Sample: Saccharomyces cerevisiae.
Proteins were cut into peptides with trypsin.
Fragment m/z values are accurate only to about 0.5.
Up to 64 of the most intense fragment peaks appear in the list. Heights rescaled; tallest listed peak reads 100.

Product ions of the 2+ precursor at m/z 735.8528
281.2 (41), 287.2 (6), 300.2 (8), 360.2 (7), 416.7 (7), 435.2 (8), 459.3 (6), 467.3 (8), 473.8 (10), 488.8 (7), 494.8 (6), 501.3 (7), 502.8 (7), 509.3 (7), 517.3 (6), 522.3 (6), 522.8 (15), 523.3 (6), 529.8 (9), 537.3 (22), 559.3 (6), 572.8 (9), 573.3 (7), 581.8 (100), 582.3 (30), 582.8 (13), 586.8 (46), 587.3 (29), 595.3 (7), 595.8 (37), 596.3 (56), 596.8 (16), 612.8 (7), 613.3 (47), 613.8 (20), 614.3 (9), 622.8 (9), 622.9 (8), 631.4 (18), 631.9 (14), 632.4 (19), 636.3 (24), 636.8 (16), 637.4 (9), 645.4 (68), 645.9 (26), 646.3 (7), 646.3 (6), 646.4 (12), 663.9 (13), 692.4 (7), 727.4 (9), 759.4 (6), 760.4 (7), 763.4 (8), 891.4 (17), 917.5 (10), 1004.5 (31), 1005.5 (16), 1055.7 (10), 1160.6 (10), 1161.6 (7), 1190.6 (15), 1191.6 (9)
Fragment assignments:
y(2) +VY	281.2
y(3) +W	467.3
y(7)	917.5
y(7)++	459.3
y(10)++ +PNP	613.3
y(11)++ +T	663.9
b(9)	891.4
b(10) +L	1004.5
b(11) +W	1190.6
b(11)++	595.8
b(12)++ +V	645.4
b(6)-NH3	537.3
b(10) iso1	1005.5
b(11) iso1	1191.6
Candidate peptides:
1. SGTPNPHAELWVY	99%
PTMs: none
Backbone bonds with an ion: 7 of 12
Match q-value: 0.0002
Protein match: Dipeptidyl aminopeptidase B (DAP2, P18962)
Residues: 297-309
Organism: Saccharomyces cerevisiae
Precursor neutral mass: 1469.691 Da
Peptide ends: one end was not made by the enzyme
Stretches of unproven order: S1-G2, P4-P6, H7-E9